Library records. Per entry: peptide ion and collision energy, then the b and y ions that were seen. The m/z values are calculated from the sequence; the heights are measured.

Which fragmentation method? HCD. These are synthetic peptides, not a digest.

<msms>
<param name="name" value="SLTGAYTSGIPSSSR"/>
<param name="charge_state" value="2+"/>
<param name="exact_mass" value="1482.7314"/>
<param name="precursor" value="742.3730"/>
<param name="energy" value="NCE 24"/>
<x>175.119 201.123 430.230 533.268 593.293 642.315 703.373 790.405 838.394 891.453 1054.516 1125.553 1182.575 1283.623</x>
<height>12 12 10 100 9 12 26 32 8 54 42 9 12 12</height>
<ann>"y1+" "b2+" "b5+" "y5+" "b6+" "y13++" "y7+" "y8+" "b9+" "y9+" "y10+" "y11+" "y12+" "y13+"</ann>
</msms>

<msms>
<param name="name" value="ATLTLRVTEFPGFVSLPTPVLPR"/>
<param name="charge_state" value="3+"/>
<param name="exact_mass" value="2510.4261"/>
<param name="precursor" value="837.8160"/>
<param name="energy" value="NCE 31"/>
<x>173.092 175.119 272.172 291.192 341.716 385.256 390.242 566.822 581.377 615.348 643.859 656.409 682.425 690.406 717.393 755.477 766.927 779.477 810.443 856.525 892.561 979.594 985.568 1078.662 1132.636 1286.710 1433.779 1532.847</x>
<height>2 3 4 4 1 2 5 2 12 3 6 2 4 2 5 2 1 100 4 3 5 25 15 4 36 10 5 2</height>
<ann>"b2+" "y1+" "y2+" "y5++" "y6++" "y3+" "y7++" "b10++" "y5+" "b11++" "b12++" "b6+" "y6+" "y13++" "b13++" "b7+" "b14++" "y7+" "b15++" "b8+" "y8+" "y9+" "b9+" "y10+" "b10+" "b12+" "b13+" "b14+"</ann>
</msms>

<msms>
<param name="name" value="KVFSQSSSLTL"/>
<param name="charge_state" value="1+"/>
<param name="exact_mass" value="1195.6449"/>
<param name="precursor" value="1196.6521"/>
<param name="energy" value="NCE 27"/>
<x>462.271 590.330 677.362 764.394 851.426 964.510 1065.557</x>
<height>33 77 52 49 89 100 48</height>
<ann>"b4+" "b5+" "b6+" "b7+" "b8+" "b9+" "b10+"</ann>
</msms>

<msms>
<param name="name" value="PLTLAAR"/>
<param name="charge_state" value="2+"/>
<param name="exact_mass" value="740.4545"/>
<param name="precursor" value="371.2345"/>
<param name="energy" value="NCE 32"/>
<x>175.119 211.144 246.156 312.192 317.193 430.277 531.325 644.409</x>
<height>24 21 3 4 14 19 100 52</height>
<ann>"y1+" "b2+" "y2+" "b3+" "y3+" "y4+" "y5+" "y6+"</ann>
</msms>

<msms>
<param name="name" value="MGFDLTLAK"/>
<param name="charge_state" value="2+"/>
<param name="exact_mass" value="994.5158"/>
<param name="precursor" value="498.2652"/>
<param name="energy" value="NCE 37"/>
<x>147.113 189.069 218.150 331.234 336.138 432.282 451.165 545.366 660.393 807.461 864.483</x>
<height>44 64 80 69 11 67 9 55 67 28 100</height>
<ann>"y1+" "b2+" "y2+" "y3+" "b3+" "y4+" "b4+" "y5+" "y6+" "y7+" "y8+"</ann>
</msms>

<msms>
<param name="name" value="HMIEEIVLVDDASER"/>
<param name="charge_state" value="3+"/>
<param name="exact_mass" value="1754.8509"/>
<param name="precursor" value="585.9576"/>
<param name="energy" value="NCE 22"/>
<x>175.119 304.162 377.184 391.194 396.180 426.718 452.722 462.231 483.260 502.256 511.233 532.794 577.258 640.276 647.821 692.285 753.360 791.353 852.428 904.437 965.512 1003.505</x>
<height>2 1 9 9 18 47 18 10 40 7 1 19 19 20 2 100 63 77 79 47 35 6</height>
<ann>"y1+" "y2+" "b6++" "y3+" "y7++" "b7++" "y8++" "y4+" "b8++" "y9++" "b4+" "b9++" "y5+" "b5+" "b11++" "y6+" "b6+" "y7+" "b7+" "y8+" "b8+" "y9+"</ann>
</msms>

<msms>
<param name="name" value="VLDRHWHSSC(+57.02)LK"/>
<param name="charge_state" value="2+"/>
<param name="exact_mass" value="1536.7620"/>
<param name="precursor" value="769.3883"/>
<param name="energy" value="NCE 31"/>
<x>147.113 213.160 260.197 420.228 472.746 484.288 507.260 516.262 527.748 559.778 594.292 605.799 621.347 639.793 663.312 696.336 719.854 731.350 807.426 917.430 944.485 1031.517 1054.489 1118.549 1278.580 1325.617 1391.664</x>
<height>11 3 14 20 18 26 36 12 2 12 100 49 28 75 9 60 11 47 47 22 62 15 14 7 6 7 5</height>
<ann>"y1+" "b2+" "y2+" "y3+" "b7++" "b4+" "y4+" "b8++" "y8++" "b9++" "y5+" "y9++" "b5+" "b10++" "y10++" "b11++" "y11++" "y6+" "b6+" "y7+" "b7+" "b8+" "y8+" "b9+" "b10+" "y10+" "b11+"</ann>
</msms>

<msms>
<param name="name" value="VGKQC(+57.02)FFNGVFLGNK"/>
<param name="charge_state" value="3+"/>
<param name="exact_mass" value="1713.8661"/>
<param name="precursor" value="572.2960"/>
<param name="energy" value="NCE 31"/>
<x>131.081 147.113 157.097 216.134 261.156 285.192 289.668 318.177 339.203 360.679 413.251 431.261 491.234 519.745 571.803 578.330 677.398 720.350 734.420 779.895 808.406 848.462 867.418 995.531</x>
<height>4 29 13 4 24 4 5 39 5 4 7 31 7 7 53 100 12 26 58 8 25 42 14 12</height>
<ann>"y2++" "y1+" "b2+" "y4++" "y2+" "b3+" "y5++" "y3+" "y6++" "b6++" "b4+" "y4+" "b8++" "b9++" "y10++" "y5+" "y6+" "b6+" "y7+" "y13++" "y14++" "y8+" "b7+" "y9+"</ann>
</msms>

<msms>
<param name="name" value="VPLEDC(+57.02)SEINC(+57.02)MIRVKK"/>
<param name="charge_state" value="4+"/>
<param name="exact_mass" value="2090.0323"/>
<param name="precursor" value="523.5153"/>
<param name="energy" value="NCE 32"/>
<x>147.113 197.128 275.208 310.213 387.755 387.891 439.255 467.770 524.791 530.377 554.282 581.333 643.461 645.855 664.662 689.371 714.313 769.386 774.502 801.345 891.421 930.387 934.532 1048.575</x>
<height>43 21 6 5 2 4 14 35 100 9 28 93 10 34 3 21 19 2 11 11 2 16 14 6</height>
<ann>"y1+" "b2+" "y2+" "b3+" "y6++" "y9+++" "b4+" "y7++" "y8++" "y4+" "b5+" "y9++" "y5+" "y10++" "y16+++" "y11++" "b6+" "y12++" "y6+" "b7+" "y14++" "b8+" "y7+" "y8+"</ann>
</msms>

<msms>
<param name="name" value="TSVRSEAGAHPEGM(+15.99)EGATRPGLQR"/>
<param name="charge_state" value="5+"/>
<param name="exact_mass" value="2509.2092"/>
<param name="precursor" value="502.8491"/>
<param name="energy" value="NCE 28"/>
<x>175.119 189.087 222.632 266.148 285.672 300.179 319.186 330.669 363.722 366.188 408.199 411.212 414.246 427.206 430.217 430.219 444.257 449.764 476.217 478.275 498.746 505.584 519.232 531.289 538.239 542.797 547.273 551.271 570.336 574.950 593.957 611.794 617.636 640.305 644.825 660.331 689.661 709.346 713.823 757.873 778.344 806.855 859.427 996.486</x>
<height>2 37 3 1 2 1 2 6 3 4 2 3 24 7 3 3 3 46 7 100 19 82 6 2 2 54 2 6 8 1 23 5 31 50 14 7 4 6 22 31 2 3 12 2</height>
<ann>"y1+" "b2+" "b4++" "b5++" "y5++" "y8+++" "y9+++" "b6++" "y6++" "b7++" "b12+++" "y11+++" "y7++" "b13+++" "b9++" "y12+++" "b4+" "y8++" "b14+++" "y9++" "b10++" "y14+++" "b15+++" "b5+" "b16+++" "y10++" "b11++" "y15+++" "y5+" "y16+++" "y17+++" "b12++" "y18+++" "b13++" "y12++" "b6+" "y20+++" "y13++" "b14++" "y14++" "b15++" "b16++" "b9+" "b10+"</ann>
</msms>